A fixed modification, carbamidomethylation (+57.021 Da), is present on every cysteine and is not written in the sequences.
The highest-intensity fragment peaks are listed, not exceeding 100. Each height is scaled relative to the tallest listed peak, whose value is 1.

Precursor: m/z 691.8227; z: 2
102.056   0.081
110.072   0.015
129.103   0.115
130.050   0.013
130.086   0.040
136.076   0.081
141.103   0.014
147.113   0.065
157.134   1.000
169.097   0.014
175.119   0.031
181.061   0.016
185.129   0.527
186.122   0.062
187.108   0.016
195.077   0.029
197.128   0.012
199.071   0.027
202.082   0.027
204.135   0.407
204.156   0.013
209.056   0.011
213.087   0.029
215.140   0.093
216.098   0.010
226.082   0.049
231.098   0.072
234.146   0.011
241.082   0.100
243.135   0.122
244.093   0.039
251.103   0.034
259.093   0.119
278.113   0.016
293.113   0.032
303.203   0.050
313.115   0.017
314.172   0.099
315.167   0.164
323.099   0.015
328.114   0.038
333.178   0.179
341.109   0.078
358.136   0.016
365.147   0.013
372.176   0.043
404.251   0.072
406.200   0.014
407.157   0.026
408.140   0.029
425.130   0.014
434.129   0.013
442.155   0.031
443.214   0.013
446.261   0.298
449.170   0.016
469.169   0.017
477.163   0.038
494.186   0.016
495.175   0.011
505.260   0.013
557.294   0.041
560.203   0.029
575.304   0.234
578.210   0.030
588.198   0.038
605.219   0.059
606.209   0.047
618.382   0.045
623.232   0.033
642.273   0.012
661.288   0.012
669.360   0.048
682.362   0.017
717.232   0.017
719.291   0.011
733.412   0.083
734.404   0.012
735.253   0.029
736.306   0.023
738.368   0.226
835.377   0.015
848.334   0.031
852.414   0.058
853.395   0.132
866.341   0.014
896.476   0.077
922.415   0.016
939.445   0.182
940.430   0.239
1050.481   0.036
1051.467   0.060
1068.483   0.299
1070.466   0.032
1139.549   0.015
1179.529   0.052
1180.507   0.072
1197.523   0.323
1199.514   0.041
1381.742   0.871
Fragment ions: 102.056 [a1] | 129.103 [y1-H2O] | 130.086 [y1-NH3] | 136.076 [imm Y] | 147.113 [y1] | 186.122 [y2-H2O] | 187.108 [y2-NH3] | 204.135 [y2] | 216.098 [a2] | 226.082 [b2-H2O] | 244.093 [b2] | 303.203 [y3] | 341.109 [b3-H2O] | 404.251 [y4] | 469.169 [b4-H2O] | 618.382 [y6] | 733.412 [y7] | 896.476 [y8] | 1139.549 [y10] | 1179.529 [b10]
Peptide call: ENDQYDTLTVGK (98%)
Mods: none
Calculated monoisotopic mass: 1381.6361 Da
Intensity explained: 18%
Bond coverage: 8 of 11
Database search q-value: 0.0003
Protein match: Clathrin heavy chain (SMACR_05963, A0A8S8ZQY1)
Taxon: Sordaria macrospora
Precursor neutral mass: 1381.631 Da
Probably co-isolated: ALEESNYELEGK [z=2] - 185.129 [b2] | 314.172 [b3] | 333.178 [y3] | 443.214 [b4] | 446.261 [y4] | 575.304 [y5] | 738.368 [y6] | 852.414 [y7] | 939.445 [y8] | 1068.483 [y9] | 1197.523 [y10]

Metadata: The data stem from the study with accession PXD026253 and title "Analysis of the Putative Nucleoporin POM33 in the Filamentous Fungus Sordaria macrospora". The sample was prepared from Sordaria macrospora. Sample conditions: material: mycelium; medium: biomalt maize medium (BMM), liquid; time: 3 days growth; extract: anti-TagRFP-T pulldown, in-gel tryptic digest. Peptides were generated by digestion with trypsin. Spectra from Q Exactive HF. Charge deconvolution was applied to those fragments whose charge was readable.